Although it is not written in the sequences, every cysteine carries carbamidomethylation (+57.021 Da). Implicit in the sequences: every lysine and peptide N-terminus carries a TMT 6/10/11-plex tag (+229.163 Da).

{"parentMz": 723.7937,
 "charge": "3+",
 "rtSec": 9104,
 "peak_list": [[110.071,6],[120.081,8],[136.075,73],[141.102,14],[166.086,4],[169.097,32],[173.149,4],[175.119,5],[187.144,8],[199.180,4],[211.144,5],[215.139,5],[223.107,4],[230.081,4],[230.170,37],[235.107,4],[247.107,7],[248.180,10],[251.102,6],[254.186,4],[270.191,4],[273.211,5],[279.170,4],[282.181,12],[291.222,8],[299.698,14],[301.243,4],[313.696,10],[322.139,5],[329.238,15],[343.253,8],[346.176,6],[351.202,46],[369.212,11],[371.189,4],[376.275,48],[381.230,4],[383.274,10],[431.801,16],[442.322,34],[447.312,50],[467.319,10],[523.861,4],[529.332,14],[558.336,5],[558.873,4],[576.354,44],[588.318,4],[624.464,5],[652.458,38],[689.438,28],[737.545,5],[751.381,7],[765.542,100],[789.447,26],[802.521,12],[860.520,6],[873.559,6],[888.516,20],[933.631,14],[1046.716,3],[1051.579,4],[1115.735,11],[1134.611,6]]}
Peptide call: VIPILPALSYALLEAK
Estimated confidence: 99%
Molecular formula: C99[13C]8H179N19[15N]2O25; Error: +0.1 ppm; Share of listed intensity explained: 66%; Bonds covered: 12 of 15; Protein's organism: Mus musculus; Measured neutral mass: 2168.359 Da; Residues the ladder does not order: P3-I4, P6-A7, S9-Y10
Annotation:
mz,ion
376.275,y1
447.312,y2
576.354,y3
689.438,y4
802.521,y5
873.559,y6
329.238,b1
442.322,b2
652.458,b4
765.542,b5
933.631,b7
1046.716,b8
1115.735,b9-H2O
301.243,a1
624.464,a4
737.545,a5
141.102,internal-PA-CO
169.097,internal-PA
211.144,internal-IP
223.107,internal-SY-CO
235.107,internal-YA
251.102,internal-SY
282.181,internal-LPA
322.139,internal-SYA
369.212,internal-PALS
136.075,immonium Y
230.170,intact tag

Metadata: The sample material stems from Mus musculus. Experimental condition: material: primary lung fibroblasts; tmt channels: control, hypoosmotic, hyperosmotic, low temperature, high temperature (duplicates) mixed in one run. Cleavage enzyme: trypsin. Fragmentation: HCD; instrument: Q Exactive.